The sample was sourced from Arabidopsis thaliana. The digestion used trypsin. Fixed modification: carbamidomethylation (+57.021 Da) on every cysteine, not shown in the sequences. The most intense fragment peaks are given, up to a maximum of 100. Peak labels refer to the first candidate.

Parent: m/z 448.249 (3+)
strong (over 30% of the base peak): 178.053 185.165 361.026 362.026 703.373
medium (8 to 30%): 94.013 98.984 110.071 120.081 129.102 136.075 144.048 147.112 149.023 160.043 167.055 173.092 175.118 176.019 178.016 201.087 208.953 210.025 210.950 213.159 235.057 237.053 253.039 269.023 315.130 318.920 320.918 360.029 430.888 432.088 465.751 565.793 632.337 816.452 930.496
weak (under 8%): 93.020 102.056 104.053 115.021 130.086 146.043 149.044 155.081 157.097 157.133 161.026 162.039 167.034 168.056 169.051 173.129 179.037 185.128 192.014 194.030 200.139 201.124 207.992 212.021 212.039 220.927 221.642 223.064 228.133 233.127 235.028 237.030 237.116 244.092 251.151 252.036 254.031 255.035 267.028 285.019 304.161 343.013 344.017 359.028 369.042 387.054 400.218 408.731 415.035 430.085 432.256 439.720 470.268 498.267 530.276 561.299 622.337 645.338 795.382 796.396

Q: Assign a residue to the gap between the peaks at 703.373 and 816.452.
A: The gap amounts to 113.079; the matching residue is leucine or isoleucine (L/I) at residue mass 113.084.

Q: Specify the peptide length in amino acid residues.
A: 12 amino acid residues.

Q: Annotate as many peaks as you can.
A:
102.06	imm E
175.12	y1
185.17	a2
213.16	b2
304.16	y2
400.22	y7-17^2
408.73	y7^2
432.26	y3
465.75	y8^2
530.28	y9^2
561.30	y4
565.79	y10^2
622.34	y11^2
632.34	y5
703.37	y6
816.45	y7
930.50	y8

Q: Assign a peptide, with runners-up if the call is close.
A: VLAENLAAEKER
Posterior probability: 0.99
Alternative assignments: none

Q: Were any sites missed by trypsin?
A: Total missed: 1 (after K10).

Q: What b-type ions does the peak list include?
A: b2.

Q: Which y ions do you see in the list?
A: y1, y2, y3, y4, y5, y6, y7, y8, y9, y10 and y11.